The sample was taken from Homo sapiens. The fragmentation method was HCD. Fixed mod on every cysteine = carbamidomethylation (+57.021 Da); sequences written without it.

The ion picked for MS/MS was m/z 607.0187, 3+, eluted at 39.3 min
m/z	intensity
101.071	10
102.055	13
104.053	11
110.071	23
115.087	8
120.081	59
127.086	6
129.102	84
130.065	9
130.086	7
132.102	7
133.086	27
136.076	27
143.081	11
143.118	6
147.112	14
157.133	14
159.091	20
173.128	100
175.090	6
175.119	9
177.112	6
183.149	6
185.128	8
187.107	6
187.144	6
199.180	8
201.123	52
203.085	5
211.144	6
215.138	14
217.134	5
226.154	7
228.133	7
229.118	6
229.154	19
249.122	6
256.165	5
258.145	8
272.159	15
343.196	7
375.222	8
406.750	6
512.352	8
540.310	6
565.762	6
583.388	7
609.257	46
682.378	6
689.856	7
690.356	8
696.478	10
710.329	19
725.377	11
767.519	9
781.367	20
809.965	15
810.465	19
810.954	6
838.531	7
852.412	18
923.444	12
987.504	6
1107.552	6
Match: SLAALKKALAAAGYDVEK
Match confidence: 99%
Molecular formula: C82H139N21O25; Calculated monoisotopic mass: 1818.0251 Da; Error: +5.0 ppm; Intensity explained: 49%; Cleavages seen: 11 of 17; Stretches of unproven order: S1-L2, A8-L9, G13-D15, V16-E17
Fragment ions:
147.112  y1
375.222  y3
710.329  y6
781.367  y7
852.412  y8
923.444  y9
1107.552  y11
682.378  y13²⁺
809.965  y16²⁺
540.310  y16³⁺
201.123  b2
272.159  b3
343.196  b4
129.102  y1-H2O
130.086  y1-NH3
258.145  y2-H2O
173.128  a2
256.165  int(LAA)
102.055  immonium E
136.076  immonium Y
810.465  y16²⁺ M+1